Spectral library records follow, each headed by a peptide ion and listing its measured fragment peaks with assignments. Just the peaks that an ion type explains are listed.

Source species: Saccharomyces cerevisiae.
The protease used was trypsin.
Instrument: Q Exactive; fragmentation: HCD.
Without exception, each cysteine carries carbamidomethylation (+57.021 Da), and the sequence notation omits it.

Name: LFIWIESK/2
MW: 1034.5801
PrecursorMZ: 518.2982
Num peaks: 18
84.082 11 immonium K-NH3
86.097 100 immonium L/I
120.081 74 immonium F
129.103 13 y1-H2O
130.087 9 y1-NH3
147.113 11 y1
159.092 10 immonium W
233.165 69 a2
234.146 11 y2
261.160 23 b2
272.176 5 internal-IW-CO
300.171 12 internal-IW
345.176 7 y3-H2O
363.188 11 y3
476.272 15 y4
662.346 18 y5
775.442 26 y6
922.496 6 y7
Confidence: confident, 99%

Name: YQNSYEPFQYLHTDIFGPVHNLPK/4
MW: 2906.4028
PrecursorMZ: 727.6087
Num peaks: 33
202.083 21 internal-NS
223.108 20 internal-SY-CO
244.166 27 y2
251.103 11 internal-SY
264.135 10 a2
275.103 33 b2-NH3
292.129 74 b2
293.113 10 internal-YE
347.135 10 internal-NSY-H2O
365.146 23 internal-NSY
373.187 13 internal-PFQ
402.741 17 y7++
406.172 13 b3
431.251 24 y8++
476.178 11 b4-NH3
494.189 10 internal-NSYE
504.784 10 y9++
561.323 12 y10++
608.343 14 y5
708.375 42 y18+++
737.897 16 y13++
804.477 18 y7
861.497 33 y8
875.968 16 y15++
931.489 12 y16-NH3++
939.989 10 y16++
1008.551 55 y9
1013.530 12 y17++
1053.560 16 y18-NH3++
1062.060 100 y18++
1117.574 14 y19-H2O++
1126.577 19 y19++
1208.102 10 y20++
Confidence: confident, 99%

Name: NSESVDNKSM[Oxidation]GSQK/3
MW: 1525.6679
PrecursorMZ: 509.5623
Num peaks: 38
129.102 44 y1-H2O
130.087 10 y1-NH3
147.113 22 y1
159.113 21 internal-SV-CO
174.087 45 a2
185.055 9 b2-NH3
187.108 10 internal-SV
189.087 16 internal-SE-CO
199.072 10 internal-SE-H2O
202.082 52 b2
217.082 11 internal-SE
275.171 7 y2
313.115 8 b3-H2O
314.098 18 b3-NH3
331.125 11 b3
401.131 7 b4-NH3
416.220 16 y8-CH4SO++
419.224 18 y4
448.219 47 y8++
473.735 18 y9-CH4SO++
503.891 6 precursor-NH3+++
504.229 8 precursor-NH3+++ M+1
505.732 68 y9++
523.267 9 y10-CH4SO++
555.267 34 y10++
566.783 36 y11-CH4SO++
589.291 14 y6-CH4SO
589.776 8 y11-H2O++
598.783 100 y11++
631.304 15 y12-CH4SO++
653.293 40 y6
663.301 35 y12++
674.826 7 y13-CH4SO++
706.825 29 y13++
895.426 9 y8
946.457 9 y9-CH4SO
1010.455 8 y9
1011.466 9 y9 M+1
Confidence: confident, 99%

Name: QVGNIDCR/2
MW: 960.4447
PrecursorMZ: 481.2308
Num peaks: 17
72.082 38 immonium V
84.045 17 immonium Q-NH3
86.097 94 immonium L/I
101.072 20 a1
175.119 50 y1
200.139 48 a2
210.124 14 b2-H2O
211.107 18 b2-NH3
228.135 18 b2
335.149 88 y2
382.173 13 b4-NH3
450.177 37 y3
472.223 100 precursor-H2O++
563.267 23 y4
609.300 20 b6-H2O
717.297 11 y6-NH3
734.327 70 y6
Confidence: confident, 99%

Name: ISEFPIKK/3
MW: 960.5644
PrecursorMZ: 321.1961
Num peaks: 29
70.066 8 immonium P
84.082 8 immonium K-NH3
86.097 100 immonium L/I
101.108 1 immonium K
102.056 1 immonium E
120.081 22 immonium F
129.103 14 y1-H2O
130.087 4 y1-NH3
147.113 7 y1
173.129 2 a2
183.149 2 internal-PI-CO
189.087 20 internal-SE-CO
201.125 1 b2
211.145 2 internal-PI
217.082 22 internal-SE
217.135 2 internal-FP-CO
242.187 1 internal-IK
243.174 3 y4++
245.129 1 internal-FP
275.208 7 y2
316.714 4 y5++
339.240 3 internal-PIK
358.211 1 internal-FPI
364.153 2 internal-SEF
372.227 3 y6-H2O++
388.293 2 y3
424.747 10 y7++
485.345 18 y4
632.414 16 y5
Confidence: confident, 99%